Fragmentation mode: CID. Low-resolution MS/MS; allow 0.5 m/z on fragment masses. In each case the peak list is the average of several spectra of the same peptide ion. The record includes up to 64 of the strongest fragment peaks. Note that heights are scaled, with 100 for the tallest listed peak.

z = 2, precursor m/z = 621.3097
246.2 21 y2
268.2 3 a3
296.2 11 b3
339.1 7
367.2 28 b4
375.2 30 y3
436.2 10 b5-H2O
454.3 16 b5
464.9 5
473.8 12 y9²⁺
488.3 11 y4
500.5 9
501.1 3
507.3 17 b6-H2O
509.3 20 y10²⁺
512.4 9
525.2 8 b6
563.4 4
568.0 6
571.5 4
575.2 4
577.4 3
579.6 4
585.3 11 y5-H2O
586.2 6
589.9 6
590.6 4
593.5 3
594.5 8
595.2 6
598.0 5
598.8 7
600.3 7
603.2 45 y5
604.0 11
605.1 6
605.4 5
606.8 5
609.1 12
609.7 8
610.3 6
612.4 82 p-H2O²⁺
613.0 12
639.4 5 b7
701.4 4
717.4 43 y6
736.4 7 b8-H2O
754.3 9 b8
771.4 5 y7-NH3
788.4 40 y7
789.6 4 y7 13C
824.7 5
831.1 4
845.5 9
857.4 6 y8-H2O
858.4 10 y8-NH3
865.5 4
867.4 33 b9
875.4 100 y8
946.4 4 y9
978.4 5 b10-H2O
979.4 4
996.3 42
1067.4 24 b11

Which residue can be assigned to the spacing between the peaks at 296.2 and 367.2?
For a gap of 71.0, the match is alanine (A), with residue mass 71.0.

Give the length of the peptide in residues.
A total of 12 residues.

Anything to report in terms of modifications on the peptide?
Yes, as follows: cyclisation to pyroglutamate on Q1.

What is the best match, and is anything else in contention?
Q(pyro)LAASANDLEAR
How sure: 0.99

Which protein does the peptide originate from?
C-8 sterol isomerase erg2 (erg2, P87113), residues 131 to 142.

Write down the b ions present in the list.
b3, b4, b5, b6, b7, b8, b9 and b11.